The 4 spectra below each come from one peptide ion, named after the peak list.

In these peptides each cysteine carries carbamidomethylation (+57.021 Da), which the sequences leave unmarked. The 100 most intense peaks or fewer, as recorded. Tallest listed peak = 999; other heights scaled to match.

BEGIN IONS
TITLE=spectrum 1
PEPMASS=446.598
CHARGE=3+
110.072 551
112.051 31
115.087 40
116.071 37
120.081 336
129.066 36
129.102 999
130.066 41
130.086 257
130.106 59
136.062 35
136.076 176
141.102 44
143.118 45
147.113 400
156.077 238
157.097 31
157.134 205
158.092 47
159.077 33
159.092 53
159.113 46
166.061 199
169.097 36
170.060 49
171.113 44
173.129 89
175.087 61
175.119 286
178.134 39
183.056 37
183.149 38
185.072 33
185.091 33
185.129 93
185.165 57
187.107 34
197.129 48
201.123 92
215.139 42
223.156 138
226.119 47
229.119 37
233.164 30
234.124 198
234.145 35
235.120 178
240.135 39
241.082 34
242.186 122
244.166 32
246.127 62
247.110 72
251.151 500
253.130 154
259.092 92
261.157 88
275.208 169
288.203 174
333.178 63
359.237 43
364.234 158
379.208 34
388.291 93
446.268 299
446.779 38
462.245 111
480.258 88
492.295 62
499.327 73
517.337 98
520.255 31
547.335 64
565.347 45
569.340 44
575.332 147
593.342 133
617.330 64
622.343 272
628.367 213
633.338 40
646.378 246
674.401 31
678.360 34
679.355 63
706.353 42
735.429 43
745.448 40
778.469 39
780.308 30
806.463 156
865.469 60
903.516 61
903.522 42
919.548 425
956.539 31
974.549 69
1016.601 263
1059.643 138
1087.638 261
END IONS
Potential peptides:
- IHLAGTVEELKK, confident
Matched intensity: 42% | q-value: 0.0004 | Order taken from the database: I1-H2
Peak identities:
immonium H: 110.072
y1-H2O: 129.102
y1-NH3: 130.086
y1-H2O isotope: 130.106
y1: 147.113
a2: 223.156
b2: 251.151
y2: 275.208
b3: 364.234
int HLAG: 379.208
y3: 388.291
b5: 492.295
y4-H2O: 499.327
y4: 517.337
a6: 565.347
b6-H2O: 575.332
b6: 593.342
y5-H2O: 628.367
y5: 646.378
b7-H2O: 674.401
y6: 745.448
y8: 903.516
y9-H2O: 956.539
y9: 974.549
y10: 1087.638

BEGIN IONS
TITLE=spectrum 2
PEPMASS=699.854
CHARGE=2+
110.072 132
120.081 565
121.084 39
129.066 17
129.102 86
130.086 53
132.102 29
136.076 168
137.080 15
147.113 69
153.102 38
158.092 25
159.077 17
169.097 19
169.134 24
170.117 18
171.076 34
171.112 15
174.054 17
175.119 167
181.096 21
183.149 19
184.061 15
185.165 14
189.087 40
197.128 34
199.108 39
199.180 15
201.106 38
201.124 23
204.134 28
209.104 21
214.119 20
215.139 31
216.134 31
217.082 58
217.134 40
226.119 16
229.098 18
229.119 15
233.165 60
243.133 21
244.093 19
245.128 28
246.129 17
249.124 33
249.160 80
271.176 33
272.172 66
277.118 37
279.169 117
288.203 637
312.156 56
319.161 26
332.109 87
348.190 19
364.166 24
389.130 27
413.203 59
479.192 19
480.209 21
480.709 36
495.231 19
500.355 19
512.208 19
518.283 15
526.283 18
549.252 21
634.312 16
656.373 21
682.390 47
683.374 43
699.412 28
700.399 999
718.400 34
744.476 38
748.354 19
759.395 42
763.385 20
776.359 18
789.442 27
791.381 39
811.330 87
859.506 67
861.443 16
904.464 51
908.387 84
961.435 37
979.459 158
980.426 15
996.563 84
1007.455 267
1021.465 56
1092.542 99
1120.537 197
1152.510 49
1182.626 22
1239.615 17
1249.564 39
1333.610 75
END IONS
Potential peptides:
- TDDAHDRPVLFL, confident
Matched intensity: 34% | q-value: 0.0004 | Order taken from the database: T1-D2
Peak identities:
immonium H: 110.072
immonium F: 120.081
immonium F isotope: 121.084
y1: 132.102
a2: 189.087
b2: 217.082
y2: 279.169
b3: 332.109
b11++: 634.312
y6: 744.476
b7: 811.330
y7: 859.506
b8: 908.387
a9: 979.459
y8: 996.563
b9: 1007.455
a10: 1092.542
b10: 1120.537
y10: 1182.626

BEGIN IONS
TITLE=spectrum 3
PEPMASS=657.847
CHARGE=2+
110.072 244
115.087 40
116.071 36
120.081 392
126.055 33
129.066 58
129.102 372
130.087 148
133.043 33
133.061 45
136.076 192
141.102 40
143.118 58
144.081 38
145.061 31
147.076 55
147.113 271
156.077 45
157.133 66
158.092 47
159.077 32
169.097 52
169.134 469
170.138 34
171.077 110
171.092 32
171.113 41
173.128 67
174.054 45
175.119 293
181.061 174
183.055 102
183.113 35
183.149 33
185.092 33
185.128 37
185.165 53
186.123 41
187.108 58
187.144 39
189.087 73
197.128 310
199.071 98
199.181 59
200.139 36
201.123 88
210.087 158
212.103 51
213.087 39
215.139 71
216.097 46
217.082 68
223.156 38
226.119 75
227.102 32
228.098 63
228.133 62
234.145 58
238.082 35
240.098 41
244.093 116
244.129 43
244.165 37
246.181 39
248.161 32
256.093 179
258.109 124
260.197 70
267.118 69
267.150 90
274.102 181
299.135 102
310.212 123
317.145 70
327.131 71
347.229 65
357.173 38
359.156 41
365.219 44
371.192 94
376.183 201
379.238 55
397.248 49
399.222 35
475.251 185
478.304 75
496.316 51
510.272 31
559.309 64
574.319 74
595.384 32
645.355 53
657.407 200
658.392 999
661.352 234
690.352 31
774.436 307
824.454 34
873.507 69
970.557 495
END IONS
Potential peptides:
- ESGAPVLSVVNDK, confident
Matched intensity: 33% | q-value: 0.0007 | Order taken from the database: E1-S2, N11-D12
Peak identities:
y1-H2O: 129.102
y1-NH3: 130.087
y1: 147.113
a2: 189.087
b2-H2O: 199.071
int SGA: 216.097
b2: 217.082
int GAP: 226.119
y2-H2O: 244.129
b3-H2O: 256.093
b3: 274.102
int PVL: 310.212
b4-H2O: 327.131
y3-NH3: 359.156
y3: 376.183
y4: 475.251
int PVLSV: 496.316
y5: 574.319
int PVLSVV: 595.384
y6: 661.352
y7: 774.436
y8: 873.507
y9: 970.557

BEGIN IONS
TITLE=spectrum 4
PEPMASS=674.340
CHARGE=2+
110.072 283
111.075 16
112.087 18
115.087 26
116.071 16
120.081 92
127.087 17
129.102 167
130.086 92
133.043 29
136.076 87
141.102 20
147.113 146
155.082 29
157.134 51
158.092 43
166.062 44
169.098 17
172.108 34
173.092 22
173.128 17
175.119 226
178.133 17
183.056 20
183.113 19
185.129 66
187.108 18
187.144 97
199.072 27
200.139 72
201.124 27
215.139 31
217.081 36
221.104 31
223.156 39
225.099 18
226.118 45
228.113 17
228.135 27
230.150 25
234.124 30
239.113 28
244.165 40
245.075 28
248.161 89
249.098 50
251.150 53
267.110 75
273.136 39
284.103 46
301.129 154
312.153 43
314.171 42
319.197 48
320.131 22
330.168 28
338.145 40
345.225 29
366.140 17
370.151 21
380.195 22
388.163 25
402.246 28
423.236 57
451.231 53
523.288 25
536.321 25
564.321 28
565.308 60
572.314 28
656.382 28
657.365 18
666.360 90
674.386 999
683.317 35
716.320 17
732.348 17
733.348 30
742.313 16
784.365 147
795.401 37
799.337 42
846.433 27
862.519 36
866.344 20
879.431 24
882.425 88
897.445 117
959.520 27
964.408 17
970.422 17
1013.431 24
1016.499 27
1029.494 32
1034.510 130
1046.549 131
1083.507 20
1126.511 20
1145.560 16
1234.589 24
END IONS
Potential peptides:
- IAEHLTCGFATK, confident
Matched intensity: 32% | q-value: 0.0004 | Order taken from the database: G8-F9
Peak identities:
immonium H: 110.072
immonium H isotope: 111.075
immonium F: 120.081
y1-H2O: 129.102
y1-NH3: 130.086
immonium C(cam): 133.043
y1: 147.113
a2: 157.134
b2: 185.129
y2-H2O: 230.150
y2: 248.161
b3: 314.171
y3: 319.197
int AEH: 338.145
int EHL: 380.195
a4: 423.236
b4: 451.231
y5: 523.288
y6: 683.317
y7: 784.365
y8: 897.445
y9-H2O: 1016.499
y9: 1034.510
y11: 1234.589

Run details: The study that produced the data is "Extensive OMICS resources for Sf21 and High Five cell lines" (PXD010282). The study covers Spodoptera frugiperda and Trichoplusia ni. The digestion used trypsin. The software merged each recognised isotope cluster into one peak at charge 1.